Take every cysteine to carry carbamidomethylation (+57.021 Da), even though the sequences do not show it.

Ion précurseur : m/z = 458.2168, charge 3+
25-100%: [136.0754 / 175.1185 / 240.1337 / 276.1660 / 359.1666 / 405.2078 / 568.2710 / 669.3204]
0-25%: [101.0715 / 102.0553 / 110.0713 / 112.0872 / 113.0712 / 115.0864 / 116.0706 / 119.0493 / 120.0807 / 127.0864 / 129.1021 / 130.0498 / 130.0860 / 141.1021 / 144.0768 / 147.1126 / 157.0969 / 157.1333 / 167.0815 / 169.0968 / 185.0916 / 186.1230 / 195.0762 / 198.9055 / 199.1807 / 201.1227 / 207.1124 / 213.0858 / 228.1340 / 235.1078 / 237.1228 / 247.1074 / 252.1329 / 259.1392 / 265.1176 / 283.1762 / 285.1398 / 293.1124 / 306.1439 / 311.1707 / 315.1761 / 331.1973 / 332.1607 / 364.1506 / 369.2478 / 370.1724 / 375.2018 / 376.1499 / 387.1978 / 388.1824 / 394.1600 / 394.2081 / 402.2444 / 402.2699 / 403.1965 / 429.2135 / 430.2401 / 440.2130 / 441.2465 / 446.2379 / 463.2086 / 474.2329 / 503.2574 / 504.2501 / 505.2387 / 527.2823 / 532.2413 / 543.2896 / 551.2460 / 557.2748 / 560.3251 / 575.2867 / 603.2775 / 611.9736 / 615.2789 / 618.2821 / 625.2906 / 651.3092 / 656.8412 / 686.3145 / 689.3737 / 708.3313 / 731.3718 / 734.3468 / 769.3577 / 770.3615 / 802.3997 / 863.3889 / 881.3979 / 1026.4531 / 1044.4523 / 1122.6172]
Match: APAAYETTYETR
Confidence in the match: 99%
PTMs: none; Theoretical neutral mass: 1371.6307 Da; Share of listed intensity explained: 69%; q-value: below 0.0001; Protein match: Putative marvel-containing potential lipid raft-associated protein (G4VKT0); Location: 4-15; Species: Schistosoma mansoni; Neutral mass: 1371.629 Da; Order taken from the database: none
Peak assignments:
| m/z | ion |
|---|---|
| 175.1185 | y1+ |
| 276.1660 | y2+ |
| 405.2078 | y3+ |
| 568.2710 | y4+ |
| 669.3204 | y5+ |
| 770.3615 | y6+ |
| 651.3092 | y11++ |
| 169.0968 | b2+ |
| 240.1337 | b3+ |
| 311.1707 | b4+ |
| 474.2329 | b5+ |
| 603.2775 | b6+ |
| 259.1392 | y2-NH3+ |
| 387.1978 | y3-H2O+ |
| 388.1824 | y3-NH3+ |
| 551.2460 | y4-NH3+ |
| 881.3979 | y7-H2O+ |
| 1044.4523 | y8-H2O+ |
| 686.3145 | b7-H2O+ |
| 141.1021 | a2+ |
| 283.1762 | a4+ |
| 446.2379 | a5+ |
| 207.1124 | internal-AY-CO |
| 235.1078 | internal-AY |
| 237.1228 | internal-TY-CO |
| 247.1074 | internal-TY-H2O |
| 265.1176 | internal-TY |
| 293.1124 | internal-YE |
| 306.1439 | internal-AAY |
| 364.1506 | internal-AYE |
| 376.1499 | internal-YET-H2O |
| 394.1600 | internal-YET |
| 403.1965 | internal-PAAY |
| 532.2413 | internal-PAAYE |
| 102.0553 | imm(E) |
| 112.0872 | imm(R-NH3) |
| 136.0754 | imm(Y) |

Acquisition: The material is from Schistosoma mansoni. Recorded for this sample: material: esophageal fragment of adult worm; time: adult, 45 days after mouse infection. The digesting enzyme was trypsin. Acquisition instrument: Q Exactive HF.